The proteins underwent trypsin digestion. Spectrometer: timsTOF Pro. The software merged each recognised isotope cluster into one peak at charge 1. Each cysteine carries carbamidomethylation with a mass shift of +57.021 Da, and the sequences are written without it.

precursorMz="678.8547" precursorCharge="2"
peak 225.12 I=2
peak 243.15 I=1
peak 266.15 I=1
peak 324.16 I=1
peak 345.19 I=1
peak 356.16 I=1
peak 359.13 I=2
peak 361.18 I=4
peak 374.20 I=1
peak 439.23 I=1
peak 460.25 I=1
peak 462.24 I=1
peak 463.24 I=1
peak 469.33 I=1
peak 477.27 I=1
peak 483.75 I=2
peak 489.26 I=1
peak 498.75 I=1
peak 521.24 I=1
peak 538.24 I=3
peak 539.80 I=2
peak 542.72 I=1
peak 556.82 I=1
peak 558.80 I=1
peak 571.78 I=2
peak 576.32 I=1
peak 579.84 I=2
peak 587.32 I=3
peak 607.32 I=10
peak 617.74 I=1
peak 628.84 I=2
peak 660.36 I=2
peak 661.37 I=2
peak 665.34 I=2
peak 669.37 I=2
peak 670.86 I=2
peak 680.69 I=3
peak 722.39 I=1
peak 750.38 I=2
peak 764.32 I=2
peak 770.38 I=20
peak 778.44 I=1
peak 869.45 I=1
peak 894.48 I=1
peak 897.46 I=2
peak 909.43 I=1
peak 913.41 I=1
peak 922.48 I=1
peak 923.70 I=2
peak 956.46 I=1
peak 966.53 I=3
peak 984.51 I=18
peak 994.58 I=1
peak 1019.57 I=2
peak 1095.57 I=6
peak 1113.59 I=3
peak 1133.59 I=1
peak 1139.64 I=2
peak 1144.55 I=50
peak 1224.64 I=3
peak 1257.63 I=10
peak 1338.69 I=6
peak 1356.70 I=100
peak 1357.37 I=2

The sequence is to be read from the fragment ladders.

The 2+ precursor ion, m/z 678.8547, has neutral mass 1355.695 Da.

y ladder from the C-terminus, baseline water + proton = 19.018:
y(n) 361.18: +342.16 = maybe R + W; order not shown
y(n) 460.25: +99.07 = V
y(n) 607.32: +147.07 = F
y(n) 770.38: +163.06 = Y
y(n) 984.51: +214.13 = maybe L/I + T; order not shown
y(n) 1144.55: +160.04 = C(+57.02)
y(n) 1257.63: +113.08 = L/I
Gap between the last y ion and the whole peptide (MH+): 99.07 = V

b series, read from the N-terminus, starting from a proton (1.007):
b(n) 587.32: +586.31 = a gap that this step does not resolve
b(n) 750.38: +163.06 = Y
b(n) 897.46: +147.08 = F

These steps get as far as VLC[gap 214.13]YFV[gap 342.16], leaving the gaps open. L is written for L/I.

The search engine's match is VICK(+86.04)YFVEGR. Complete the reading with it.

214.13 Da is K(+86.04), whose residues add up to 214.132.
342.16 Da is EGR, whose residues add up to 342.165.
Peptide mass: 1355.691 Da (calculated).

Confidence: very likely
Fragment ions: 1356.70 -> prec+, 1144.55 -> y8+, 770.38 -> y6+, 984.51 -> y7+, 607.32 -> y5+, 1257.63 -> y9+, 361.18 -> y3+, 587.32 -> b4+, 538.24 -> CK(+86.04)Y internal, 750.38 -> b5+, 897.46 -> b6+, 483.75 -> y7-H2O++, 345.19 -> a3+, 460.25 -> y4+, 869.45 -> a6+, 722.39 -> a5+